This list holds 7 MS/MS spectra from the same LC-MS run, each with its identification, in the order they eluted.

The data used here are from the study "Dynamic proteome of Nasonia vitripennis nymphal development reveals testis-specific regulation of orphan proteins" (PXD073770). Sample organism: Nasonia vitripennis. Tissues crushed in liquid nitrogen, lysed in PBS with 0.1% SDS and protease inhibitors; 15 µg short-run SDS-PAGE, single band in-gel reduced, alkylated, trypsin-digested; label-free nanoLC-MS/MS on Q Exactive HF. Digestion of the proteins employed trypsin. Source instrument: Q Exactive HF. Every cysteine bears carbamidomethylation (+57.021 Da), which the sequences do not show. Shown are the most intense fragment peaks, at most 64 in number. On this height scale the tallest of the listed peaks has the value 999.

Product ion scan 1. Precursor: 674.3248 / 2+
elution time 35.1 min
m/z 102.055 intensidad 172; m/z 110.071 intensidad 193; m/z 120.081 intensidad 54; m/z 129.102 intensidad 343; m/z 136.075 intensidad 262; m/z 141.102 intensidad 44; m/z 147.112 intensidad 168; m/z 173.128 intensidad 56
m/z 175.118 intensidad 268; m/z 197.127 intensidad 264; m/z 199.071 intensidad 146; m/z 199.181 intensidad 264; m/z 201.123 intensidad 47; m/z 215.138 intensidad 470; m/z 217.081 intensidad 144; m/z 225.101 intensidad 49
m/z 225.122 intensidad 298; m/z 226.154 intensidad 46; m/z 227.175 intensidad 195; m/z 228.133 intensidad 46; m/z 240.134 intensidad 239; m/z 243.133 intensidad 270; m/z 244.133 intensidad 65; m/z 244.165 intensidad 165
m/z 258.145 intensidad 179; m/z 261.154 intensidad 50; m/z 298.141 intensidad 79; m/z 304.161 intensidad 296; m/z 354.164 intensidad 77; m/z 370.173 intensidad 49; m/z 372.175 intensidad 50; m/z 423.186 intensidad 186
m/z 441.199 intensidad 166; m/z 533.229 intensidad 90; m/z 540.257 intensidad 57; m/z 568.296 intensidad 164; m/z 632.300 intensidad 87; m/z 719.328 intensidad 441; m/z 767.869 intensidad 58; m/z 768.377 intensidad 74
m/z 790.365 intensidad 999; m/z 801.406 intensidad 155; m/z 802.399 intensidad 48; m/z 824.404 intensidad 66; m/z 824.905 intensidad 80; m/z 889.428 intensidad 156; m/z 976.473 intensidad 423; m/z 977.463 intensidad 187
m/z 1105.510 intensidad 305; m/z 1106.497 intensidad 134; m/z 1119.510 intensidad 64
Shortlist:
1) ELESVASVNDER, 99%
Identified fragments:
| m/z | ion |
|---|---|
| 790.365 | y7 |
| 215.138 | a2 |
| 719.328 | y6 |
| 976.473 | y9 |
| 1105.510 | y10 |
| 225.122 | b2-H2O |
| 304.161 | y2 |
| 243.133 | b2 |
| 175.118 | y1 |
| 240.134 | internal SVA-H2O |
| 258.145 | internal SVA |
| 102.055 | a1 |
| 441.199 | b4-H2O |
| 889.428 | y8 |
| 199.071 | internal ES-H2O |
| 217.081 | internal ES |
| 533.229 | y4 |
| 632.300 | y5 |
| 354.164 | b3-H2O |
| 372.175 | b3 |

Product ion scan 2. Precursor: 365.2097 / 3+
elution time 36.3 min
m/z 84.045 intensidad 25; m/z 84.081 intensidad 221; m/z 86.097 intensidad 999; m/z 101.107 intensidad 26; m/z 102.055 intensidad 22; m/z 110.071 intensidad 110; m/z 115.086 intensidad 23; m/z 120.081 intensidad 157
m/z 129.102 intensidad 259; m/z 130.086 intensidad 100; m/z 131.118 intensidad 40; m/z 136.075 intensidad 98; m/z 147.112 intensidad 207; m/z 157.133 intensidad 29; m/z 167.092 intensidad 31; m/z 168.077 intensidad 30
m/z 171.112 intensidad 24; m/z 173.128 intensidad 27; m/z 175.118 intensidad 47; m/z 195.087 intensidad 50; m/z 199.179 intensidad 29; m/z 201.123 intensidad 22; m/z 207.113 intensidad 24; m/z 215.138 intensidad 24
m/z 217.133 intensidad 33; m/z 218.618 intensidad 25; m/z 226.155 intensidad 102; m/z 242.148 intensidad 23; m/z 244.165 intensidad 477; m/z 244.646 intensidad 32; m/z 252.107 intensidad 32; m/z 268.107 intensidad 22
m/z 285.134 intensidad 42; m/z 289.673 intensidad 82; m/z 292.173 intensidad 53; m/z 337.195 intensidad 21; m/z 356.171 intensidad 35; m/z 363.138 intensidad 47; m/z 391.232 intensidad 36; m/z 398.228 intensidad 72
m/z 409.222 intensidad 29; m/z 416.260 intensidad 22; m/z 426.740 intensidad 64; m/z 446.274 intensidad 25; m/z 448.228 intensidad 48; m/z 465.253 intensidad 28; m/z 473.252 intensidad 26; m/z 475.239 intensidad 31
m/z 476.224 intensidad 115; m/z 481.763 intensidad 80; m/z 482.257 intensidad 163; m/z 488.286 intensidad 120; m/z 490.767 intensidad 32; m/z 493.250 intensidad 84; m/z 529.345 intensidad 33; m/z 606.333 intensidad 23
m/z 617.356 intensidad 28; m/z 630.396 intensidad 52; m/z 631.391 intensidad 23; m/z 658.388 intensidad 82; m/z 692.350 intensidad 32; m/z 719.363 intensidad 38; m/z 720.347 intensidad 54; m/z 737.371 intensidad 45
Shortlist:
1) IQGHGLPFPK, 99%
Identified fragments:
| m/z | ion |
|---|---|
| 86.097 | imm(L/I) |
| 244.165 | y2 |
| 129.102 | y1-H2O |
| 84.081 | imm(K-NH3) |
| 147.112 | y1 |
| 482.257 | y9-NH3++ |
| 120.081 | imm(F) |
| 488.286 | y4 |
| 476.224 | b5-NH3 |
| 110.071 | imm(H) |
| 226.155 | y2-H2O |
| 130.086 | y1-NH3 |
| 493.250 | b5 |
| 658.388 | y6 |
| 398.228 | y7++ |
| 426.740 | y8++ |
| 195.087 | internal GH |
| 391.232 | y3 |
| 244.646 | y4++ |
| 252.107 | internal GHG |
| 490.767 | y9++ |
| 167.092 | internal GH-CO |
| 475.239 | b5-H2O |
| 465.253 | b9-H2O++ |
| 101.107 | imm(K) |
| 218.618 | b4++ |
| 84.045 | imm(Q-NH3) |
| 171.112 | internal GL |
| 606.333 | b6 |
| 242.148 | b2 |

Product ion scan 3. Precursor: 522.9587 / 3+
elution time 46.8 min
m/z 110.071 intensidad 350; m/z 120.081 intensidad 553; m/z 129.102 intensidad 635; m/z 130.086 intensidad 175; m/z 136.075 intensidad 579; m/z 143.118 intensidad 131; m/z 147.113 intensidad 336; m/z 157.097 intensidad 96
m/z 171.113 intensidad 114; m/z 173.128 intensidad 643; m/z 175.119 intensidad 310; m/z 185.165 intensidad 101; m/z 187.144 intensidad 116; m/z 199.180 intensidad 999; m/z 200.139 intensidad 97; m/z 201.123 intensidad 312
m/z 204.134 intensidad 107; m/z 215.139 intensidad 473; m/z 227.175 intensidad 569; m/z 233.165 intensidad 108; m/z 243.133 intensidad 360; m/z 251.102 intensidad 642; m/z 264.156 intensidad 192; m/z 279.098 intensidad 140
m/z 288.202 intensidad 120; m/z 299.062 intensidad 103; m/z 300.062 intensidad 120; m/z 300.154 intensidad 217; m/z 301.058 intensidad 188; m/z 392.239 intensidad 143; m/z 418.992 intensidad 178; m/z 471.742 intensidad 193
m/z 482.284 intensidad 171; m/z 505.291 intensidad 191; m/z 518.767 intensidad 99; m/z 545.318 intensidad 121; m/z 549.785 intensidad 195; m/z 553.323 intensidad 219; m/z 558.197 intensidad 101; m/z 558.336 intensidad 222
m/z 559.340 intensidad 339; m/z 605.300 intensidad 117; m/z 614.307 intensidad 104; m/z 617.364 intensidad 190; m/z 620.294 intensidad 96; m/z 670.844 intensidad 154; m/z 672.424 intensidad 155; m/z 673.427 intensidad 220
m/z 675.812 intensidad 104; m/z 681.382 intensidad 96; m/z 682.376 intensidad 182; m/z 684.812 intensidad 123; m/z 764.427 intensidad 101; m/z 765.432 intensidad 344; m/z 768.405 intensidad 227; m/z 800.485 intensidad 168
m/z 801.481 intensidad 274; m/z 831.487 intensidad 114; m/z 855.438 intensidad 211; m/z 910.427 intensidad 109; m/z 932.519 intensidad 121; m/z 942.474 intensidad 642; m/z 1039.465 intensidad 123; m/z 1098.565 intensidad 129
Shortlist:
1) LLLEGVSSSQAGHLR, 99%
Identified fragments:
| m/z | ion |
|---|---|
| 199.180 | a2 |
| 942.474 | y9 |
| 227.175 | b2 |
| 110.071 | imm(H) |
| 175.119 | y1 |
| 768.405 | y7 |
| 553.323 | y5 |
| 300.154 | internal LEG |
| 855.438 | y8 |
| 549.785 | y11++ |
| 471.742 | y9++ |
| 482.284 | y4 |
| 670.844 | y13++ |
| 1098.565 | y11 |
| 288.202 | y2 |
| 605.300 | y12-H2O++ |
| 614.307 | y12++ |
| 681.382 | y6 |

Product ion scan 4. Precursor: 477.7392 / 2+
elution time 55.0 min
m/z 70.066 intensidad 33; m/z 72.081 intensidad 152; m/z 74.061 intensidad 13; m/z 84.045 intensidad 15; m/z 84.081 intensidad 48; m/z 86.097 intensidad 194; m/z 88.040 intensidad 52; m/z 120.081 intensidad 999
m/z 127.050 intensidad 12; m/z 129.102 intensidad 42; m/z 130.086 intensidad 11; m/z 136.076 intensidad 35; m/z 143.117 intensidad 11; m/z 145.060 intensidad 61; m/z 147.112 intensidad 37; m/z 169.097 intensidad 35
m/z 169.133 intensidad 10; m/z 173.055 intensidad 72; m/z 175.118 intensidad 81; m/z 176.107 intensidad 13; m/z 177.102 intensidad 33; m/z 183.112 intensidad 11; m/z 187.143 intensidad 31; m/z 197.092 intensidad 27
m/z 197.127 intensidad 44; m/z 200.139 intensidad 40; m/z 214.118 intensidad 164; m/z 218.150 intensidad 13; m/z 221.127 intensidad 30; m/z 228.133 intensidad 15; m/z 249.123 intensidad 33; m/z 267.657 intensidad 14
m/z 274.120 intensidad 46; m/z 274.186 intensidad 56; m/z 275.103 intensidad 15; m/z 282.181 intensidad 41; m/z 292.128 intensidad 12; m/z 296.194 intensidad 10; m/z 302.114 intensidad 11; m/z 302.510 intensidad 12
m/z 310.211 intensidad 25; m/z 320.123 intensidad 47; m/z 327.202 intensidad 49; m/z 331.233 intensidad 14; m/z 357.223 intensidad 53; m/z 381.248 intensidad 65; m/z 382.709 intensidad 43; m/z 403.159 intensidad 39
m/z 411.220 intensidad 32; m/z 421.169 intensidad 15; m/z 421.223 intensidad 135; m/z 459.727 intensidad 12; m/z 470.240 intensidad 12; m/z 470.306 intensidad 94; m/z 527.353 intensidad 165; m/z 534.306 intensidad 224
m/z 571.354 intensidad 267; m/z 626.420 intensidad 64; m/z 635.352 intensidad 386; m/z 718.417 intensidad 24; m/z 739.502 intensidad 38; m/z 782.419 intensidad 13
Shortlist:
1) DGFTIM(+15.99)VR, 99%
Identified fragments:
| m/z | ion |
|---|---|
| 120.081 | imm(F) |
| 635.352 | y5 |
| 571.354 | y5-CH4SO |
| 534.306 | y4 |
| 86.097 | imm(L/I) |
| 72.081 | imm(V) |
| 421.223 | y3 |
| 470.306 | y4-CH4SO |
| 175.118 | y1 |
| 173.055 | b2 |
| 145.060 | a2 |
| 274.186 | y2 |
| 357.223 | y3-CH4SO |
| 88.040 | a1 |
| 320.123 | b3 |
| 382.709 | y6-H2O++ |
| 403.159 | b4-H2O |
| 249.123 | internal FT |
| 411.220 | y7-H2O++ |
| 221.127 | internal FT-CO |
| 421.169 | b4 |
| 267.657 | y4++ |
| 74.061 | imm(T) |
| 782.419 | y6 |
| 292.128 | a3 |
| 302.114 | b3-H2O |

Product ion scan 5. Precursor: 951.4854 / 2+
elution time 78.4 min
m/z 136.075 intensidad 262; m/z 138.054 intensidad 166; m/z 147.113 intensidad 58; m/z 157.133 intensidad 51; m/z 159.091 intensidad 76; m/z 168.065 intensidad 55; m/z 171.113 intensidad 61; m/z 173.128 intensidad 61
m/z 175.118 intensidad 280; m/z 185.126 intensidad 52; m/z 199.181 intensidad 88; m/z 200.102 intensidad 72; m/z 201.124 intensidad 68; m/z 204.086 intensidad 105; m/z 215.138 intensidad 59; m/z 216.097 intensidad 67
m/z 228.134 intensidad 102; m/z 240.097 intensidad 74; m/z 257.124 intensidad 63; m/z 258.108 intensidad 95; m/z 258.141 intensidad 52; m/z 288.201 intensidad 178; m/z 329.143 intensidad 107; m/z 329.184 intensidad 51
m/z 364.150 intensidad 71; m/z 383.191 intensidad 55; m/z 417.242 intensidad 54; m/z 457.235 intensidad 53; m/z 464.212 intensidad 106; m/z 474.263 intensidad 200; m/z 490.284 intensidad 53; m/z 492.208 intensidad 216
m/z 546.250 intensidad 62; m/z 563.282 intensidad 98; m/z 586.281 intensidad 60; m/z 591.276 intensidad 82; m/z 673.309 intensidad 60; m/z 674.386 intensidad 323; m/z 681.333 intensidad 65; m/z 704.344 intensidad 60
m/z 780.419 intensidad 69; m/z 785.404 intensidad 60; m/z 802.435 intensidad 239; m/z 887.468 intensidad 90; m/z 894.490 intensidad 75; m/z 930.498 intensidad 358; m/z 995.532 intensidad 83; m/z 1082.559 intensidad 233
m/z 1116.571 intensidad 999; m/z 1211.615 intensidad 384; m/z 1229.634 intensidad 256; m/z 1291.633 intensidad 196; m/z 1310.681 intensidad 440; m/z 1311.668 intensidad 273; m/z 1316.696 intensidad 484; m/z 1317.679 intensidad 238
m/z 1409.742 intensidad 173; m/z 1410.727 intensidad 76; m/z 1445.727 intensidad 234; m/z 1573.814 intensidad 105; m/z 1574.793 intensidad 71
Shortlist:
1) LSQQESIWQQSLGELR, 99%
Identified fragments:
| m/z | ion |
|---|---|
| 1116.571 | y9 |
| 1316.696 | y11 |
| 930.498 | y8 |
| 674.386 | y6 |
| 175.118 | y1 |
| 1229.634 | y10 |
| 802.435 | y7 |
| 1445.727 | y12 |
| 474.263 | y4 |
| 288.201 | y2 |
| 1573.814 | y13 |
| 258.108 | internal QE |
| 159.091 | imm(W) |
| 240.097 | internal QE-H2O |
| 201.124 | b2 |
| 216.097 | internal SQ |
| 257.124 | internal QQ |
| 173.128 | a2 |
| 171.113 | internal LG |
| 673.309 | b6 |
| 785.404 | y7-NH3 |
| 586.281 | b5 |
| 417.242 | y3 |
| 457.235 | b4 |
| 258.141 | internal SLG |
| 329.184 | b3 |

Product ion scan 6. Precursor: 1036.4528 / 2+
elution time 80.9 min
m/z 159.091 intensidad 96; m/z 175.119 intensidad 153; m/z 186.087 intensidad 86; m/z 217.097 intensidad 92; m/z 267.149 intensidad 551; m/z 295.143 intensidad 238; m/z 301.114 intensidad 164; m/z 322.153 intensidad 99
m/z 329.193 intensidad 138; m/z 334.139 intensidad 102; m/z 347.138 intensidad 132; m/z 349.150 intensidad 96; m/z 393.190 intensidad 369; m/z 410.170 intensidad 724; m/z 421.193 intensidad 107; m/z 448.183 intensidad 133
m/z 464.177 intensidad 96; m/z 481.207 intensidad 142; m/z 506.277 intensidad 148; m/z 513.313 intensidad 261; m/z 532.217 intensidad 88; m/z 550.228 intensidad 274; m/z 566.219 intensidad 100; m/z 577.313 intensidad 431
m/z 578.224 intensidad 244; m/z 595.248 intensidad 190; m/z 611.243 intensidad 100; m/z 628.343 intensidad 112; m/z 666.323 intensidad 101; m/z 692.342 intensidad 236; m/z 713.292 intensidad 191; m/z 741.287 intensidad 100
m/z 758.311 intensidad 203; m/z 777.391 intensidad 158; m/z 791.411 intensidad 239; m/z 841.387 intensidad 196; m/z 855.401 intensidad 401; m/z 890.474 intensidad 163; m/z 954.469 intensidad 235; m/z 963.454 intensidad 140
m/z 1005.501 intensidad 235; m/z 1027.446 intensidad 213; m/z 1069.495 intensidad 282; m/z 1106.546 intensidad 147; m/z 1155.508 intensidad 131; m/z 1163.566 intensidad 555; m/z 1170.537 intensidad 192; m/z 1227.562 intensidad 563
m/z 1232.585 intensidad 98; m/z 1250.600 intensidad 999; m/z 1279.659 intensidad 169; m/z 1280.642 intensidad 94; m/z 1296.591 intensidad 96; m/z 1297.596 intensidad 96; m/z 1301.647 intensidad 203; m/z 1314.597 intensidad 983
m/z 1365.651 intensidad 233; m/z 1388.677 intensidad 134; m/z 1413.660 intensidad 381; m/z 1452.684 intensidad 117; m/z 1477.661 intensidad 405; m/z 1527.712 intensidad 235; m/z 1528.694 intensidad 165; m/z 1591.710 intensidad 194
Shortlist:
1) FFDANYSGTDVYDALAM(+15.99)R, 99%
Identified fragments:
| m/z | ion |
|---|---|
| 1250.600 | y12-CH4SO |
| 1314.597 | y12 |
| 410.170 | b3 |
| 1227.562 | y11 |
| 1163.566 | y11-CH4SO |
| 267.149 | a2 |
| 577.313 | y5 |
| 1477.661 | y13 |
| 855.401 | y7 |
| 1413.660 | y13-CH4SO |
| 393.190 | y3 |
| 1069.495 | y9 |
| 513.313 | y5-CH4SO |
| 578.224 | b5-NH3 |
| 295.143 | b2 |
| 692.342 | y6 |
| 954.469 | y8 |
| 1527.712 | y14-CH4SO |
| 1005.501 | y9-CH4SO |
| 1027.446 | precursor-H2O++ |
| 758.311 | b6 |
| 1591.710 | y14 |
| 1170.537 | y10 |
| 595.248 | b5 |
| 301.114 | internal DAN |
| 890.474 | y8-CH4SO |
| 175.119 | y1 |
| 506.277 | y4 |
| 1106.546 | y10-CH4SO |
| 481.207 | b4 |
| 329.193 | y3-CH4SO |
| 448.183 | internal FDAN |
| 628.343 | y6-CH4SO |
| 334.139 | internal FDA |
| 741.287 | b6-NH3 |
| 322.153 | y2 |
| 1297.596 | y12-H2O M+1 |
| 1296.591 | y12-H2O |
| 349.150 | internal ANY |
| 464.177 | internal DANY |
| 186.087 | internal AN |

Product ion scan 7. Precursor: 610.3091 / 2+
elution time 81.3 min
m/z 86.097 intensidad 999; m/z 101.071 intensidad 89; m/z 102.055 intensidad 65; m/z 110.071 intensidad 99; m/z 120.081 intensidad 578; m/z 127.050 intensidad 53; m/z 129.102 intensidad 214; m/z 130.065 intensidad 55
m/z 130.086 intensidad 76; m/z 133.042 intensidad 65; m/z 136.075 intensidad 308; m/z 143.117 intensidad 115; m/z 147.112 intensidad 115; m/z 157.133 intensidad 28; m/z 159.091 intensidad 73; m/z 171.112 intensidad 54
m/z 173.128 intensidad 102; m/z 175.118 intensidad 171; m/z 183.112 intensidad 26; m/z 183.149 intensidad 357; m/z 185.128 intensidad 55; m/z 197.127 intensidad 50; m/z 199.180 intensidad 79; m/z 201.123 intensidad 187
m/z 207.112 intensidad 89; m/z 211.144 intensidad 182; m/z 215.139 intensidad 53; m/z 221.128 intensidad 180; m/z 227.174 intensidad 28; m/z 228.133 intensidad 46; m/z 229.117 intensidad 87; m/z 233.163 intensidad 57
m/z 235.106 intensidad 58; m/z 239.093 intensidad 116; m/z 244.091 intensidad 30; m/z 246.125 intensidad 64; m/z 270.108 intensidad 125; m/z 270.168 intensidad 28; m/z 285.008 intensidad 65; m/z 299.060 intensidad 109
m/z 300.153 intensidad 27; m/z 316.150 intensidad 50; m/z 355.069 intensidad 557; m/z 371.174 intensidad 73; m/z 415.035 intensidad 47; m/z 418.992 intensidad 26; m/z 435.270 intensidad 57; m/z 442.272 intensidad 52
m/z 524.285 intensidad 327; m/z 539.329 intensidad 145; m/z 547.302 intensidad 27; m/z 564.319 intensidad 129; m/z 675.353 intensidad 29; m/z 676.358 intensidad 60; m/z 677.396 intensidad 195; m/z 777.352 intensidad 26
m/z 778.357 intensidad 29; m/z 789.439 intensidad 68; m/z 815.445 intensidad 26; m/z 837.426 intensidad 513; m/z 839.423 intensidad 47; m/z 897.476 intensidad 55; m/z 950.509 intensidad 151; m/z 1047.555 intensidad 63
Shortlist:
1) GDPLCLELFR, 99%
Identified fragments:
| m/z | ion |
|---|---|
| 86.097 | imm(L/I) |
| 120.081 | imm(F) |
| 837.426 | y6 |
| 183.149 | internal PL-CO |
| 524.285 | y8++ |
| 677.396 | y5 |
| 211.144 | internal PL |
| 175.118 | y1 |
| 950.509 | y7 |
| 270.108 | b3 |
| 371.174 | internal PLC |
| 133.042 | imm(C(cam)) |
| 102.055 | imm(E) |
| 1047.555 | y8 |
| 435.270 | y3 |